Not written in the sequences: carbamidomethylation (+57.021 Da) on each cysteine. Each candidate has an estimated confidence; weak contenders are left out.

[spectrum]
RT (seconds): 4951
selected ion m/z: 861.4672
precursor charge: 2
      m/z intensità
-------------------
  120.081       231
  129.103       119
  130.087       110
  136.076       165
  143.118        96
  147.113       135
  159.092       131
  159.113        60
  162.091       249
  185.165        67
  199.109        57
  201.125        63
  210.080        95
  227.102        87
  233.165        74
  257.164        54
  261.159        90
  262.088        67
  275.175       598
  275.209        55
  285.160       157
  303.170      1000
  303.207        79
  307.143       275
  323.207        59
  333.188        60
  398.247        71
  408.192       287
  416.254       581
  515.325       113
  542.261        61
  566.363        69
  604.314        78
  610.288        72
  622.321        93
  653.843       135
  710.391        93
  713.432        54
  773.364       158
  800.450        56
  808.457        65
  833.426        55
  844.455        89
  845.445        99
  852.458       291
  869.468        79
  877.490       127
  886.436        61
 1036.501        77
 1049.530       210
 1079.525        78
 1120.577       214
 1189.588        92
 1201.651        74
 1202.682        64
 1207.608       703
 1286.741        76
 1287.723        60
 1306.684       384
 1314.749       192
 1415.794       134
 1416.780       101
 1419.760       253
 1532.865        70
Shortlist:
1. [+42.0106]-FLLVSAGDRVTITCK (confidence 0.80)
What each peak is: Imm-F 120.081 | y1-H2O 129.103 | y1-NH3 130.087 | y1 147.113 | a1 162.091 | internal-VT 201.125 | internal-TC 262.088 | a2 275.175 | b2-H2O 285.160 | b2 303.170 | y2 307.143 | b3-H2O 398.247 | y3 408.192 | b3 416.254 | b4 515.325 | y11 2+ 604.314 | y5 622.321 | y12 2+ 653.843 | y13 2+ 710.391 | b8 845.445 | precursor-H2O 2+ 852.458 | y7 877.490 | y9 1049.530 | y10 1120.577 | y11-H2O 1189.588 | b11 1201.651 | y11 1207.608 | a12 1286.741 | y12 1306.684 | b12 1314.749 | b13 1415.794 | y13 1419.760 | y14 1532.865

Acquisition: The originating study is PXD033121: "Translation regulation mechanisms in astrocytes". The specimen is from Mus musculus. Peptides were produced with trypsin as the protease. The instrument was Q Exactive HF, and the fragmentation method was HCD.